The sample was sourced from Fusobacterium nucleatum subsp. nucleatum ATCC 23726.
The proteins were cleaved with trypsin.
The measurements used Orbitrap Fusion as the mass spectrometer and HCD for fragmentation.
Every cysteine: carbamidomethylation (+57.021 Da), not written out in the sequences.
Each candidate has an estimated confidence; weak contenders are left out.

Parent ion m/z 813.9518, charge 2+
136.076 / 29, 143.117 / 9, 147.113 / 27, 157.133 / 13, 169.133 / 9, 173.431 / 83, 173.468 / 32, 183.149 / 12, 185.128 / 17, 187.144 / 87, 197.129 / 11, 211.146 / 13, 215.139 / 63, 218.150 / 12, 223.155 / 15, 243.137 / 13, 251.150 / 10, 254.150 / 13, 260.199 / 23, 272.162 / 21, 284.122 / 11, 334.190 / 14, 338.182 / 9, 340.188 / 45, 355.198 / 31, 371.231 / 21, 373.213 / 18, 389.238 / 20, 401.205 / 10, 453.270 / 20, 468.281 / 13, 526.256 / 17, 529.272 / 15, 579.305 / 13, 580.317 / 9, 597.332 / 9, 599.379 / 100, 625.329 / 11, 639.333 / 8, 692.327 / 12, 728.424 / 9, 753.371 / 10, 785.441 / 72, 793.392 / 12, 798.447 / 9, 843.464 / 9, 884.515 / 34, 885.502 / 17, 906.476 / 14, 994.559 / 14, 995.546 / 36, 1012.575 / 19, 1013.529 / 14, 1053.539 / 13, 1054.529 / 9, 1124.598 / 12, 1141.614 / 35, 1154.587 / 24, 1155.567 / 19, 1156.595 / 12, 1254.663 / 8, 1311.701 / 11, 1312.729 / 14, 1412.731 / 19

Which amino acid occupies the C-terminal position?
It is lysine (K).

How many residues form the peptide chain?
15 residues.

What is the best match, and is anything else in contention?
1. TLTGLEQVGEPIEIK 0.99

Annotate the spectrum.
  147.113 y1
  183.149 int(PI-CO)
  187.144 a2
  197.129 b2-H2O
  211.146 int(PI)
  215.139 b2
  243.137 int(LE)
  254.150 int(LTG-H2O)
  260.199 y2
  272.162 int(LTG)
  340.188 int(EPI)
  355.198 b4-H2O
  371.231 y3-H2O
  373.213 b4
  389.238 y3
  401.205 int(TGLE)
  453.270 int(PIEI)
  468.281 b5-H2O
  597.332 b6-H2O
  599.379 y5
  728.424 y6
  785.441 y7
  884.515 y8
  994.559 y9-H2O
  995.546 y9-NH3
  1012.575 y9
  1124.598 y10-NH3
  1141.614 y10
  1311.701 y12

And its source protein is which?
Metallo-beta-lactamase domain protein (fprA, D5RFV7), residues 362 to 376.

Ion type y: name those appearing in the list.
y1, y2, y3, y5, y6, y7, y8, y9, y10 and y12.

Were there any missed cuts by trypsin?
Zero.